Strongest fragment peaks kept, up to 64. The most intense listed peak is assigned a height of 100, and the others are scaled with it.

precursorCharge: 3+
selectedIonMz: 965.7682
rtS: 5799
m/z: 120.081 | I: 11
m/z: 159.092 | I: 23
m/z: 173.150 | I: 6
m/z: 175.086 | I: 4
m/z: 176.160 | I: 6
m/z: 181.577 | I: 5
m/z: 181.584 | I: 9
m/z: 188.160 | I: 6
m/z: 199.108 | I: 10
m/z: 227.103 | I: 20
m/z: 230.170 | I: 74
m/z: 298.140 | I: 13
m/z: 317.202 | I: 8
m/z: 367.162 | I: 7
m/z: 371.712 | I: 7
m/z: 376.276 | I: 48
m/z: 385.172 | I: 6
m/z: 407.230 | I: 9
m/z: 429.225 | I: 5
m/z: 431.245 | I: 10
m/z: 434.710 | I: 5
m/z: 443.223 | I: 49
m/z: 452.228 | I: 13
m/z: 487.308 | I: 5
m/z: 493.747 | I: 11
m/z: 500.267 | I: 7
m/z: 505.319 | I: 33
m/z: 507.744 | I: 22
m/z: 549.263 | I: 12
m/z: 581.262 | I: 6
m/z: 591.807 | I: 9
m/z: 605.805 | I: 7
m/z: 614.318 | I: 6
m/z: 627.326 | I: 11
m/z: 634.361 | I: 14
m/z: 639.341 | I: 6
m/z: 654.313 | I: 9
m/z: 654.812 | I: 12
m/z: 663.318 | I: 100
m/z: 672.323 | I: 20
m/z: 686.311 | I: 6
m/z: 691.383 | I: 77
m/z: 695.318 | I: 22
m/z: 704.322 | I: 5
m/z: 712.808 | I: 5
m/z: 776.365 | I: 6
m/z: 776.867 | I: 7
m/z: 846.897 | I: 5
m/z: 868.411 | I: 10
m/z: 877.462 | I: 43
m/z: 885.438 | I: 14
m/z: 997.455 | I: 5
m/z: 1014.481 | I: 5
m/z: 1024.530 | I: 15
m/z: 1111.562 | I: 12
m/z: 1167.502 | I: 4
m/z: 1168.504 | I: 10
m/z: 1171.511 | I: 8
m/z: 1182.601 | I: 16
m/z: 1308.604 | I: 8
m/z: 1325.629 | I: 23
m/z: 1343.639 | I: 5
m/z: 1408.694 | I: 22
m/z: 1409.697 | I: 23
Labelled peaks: 376.276 (y1) | 505.319 (y2) | 634.361 (y3) | 691.383 (y4) | 877.462 (y5) | 1024.530 (y6) | 1111.562 (y7) | 1182.601 (y8) | 591.807 (y8^2) | 1408.694 (y10) | 317.202 (b1) | 431.245 (b2) | 487.308 (y2-H2O) | 500.267 (b3-H3PO4) | 885.438 (b6-H3PO4) | 443.223 (b6-H3PO4^2) | 1014.481 (b7-H3PO4) | 507.744 (b7-H3PO4^2) | 581.262 (b8-H3PO4^2) | 695.318 (b10-H3PO4^2) | 199.108 (int PE-CO) | 227.103 (int PE) | 298.140 (int PEA) | 385.172 (int PEAS) | 120.081 (immonium F) | 159.092 (immonium W) | 230.170 (cleaved tag) | 1409.697 (y10 13C)
Ranked matches:
* (+229.16)-SNS(+79.97)RNDEM(+15.99)LDPEASFWGEEK(+229.16) | 98%
Precursor error: -0.3 ppm; Intensity explained: 62%; Cleavages seen: 11 of 19; Protein: Apical membrane antigen 1 (PF3D7_1133400, Q7KQK5); Protein's organism: Plasmodium falciparum; Precursor neutral mass: 2894.283 Da; Residues the ladder does not order: S3-D10, P11-E12

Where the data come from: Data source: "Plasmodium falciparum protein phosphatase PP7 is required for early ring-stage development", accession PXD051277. Origin (species): Plasmodium falciparum 3D7. Sample details: strain: 3D7 DiCre PP7-HA:loxP; material: schizonts (saponin-lysed parasite pellet); medium: RPMI 1640 with Albumax II in human erythrocytes; extract: SMOAC phosphopeptide enrichment, basic reversed-phase fractionation; tmt channels: vehicle (DMSO) vs rapamycin-induced PP7 disruption, 5 each; fraction: fraction 4. Proteolytic enzyme: trypsin. Fragmentation was carried out by HCD, with Orbitrap Eclipse as the instrument.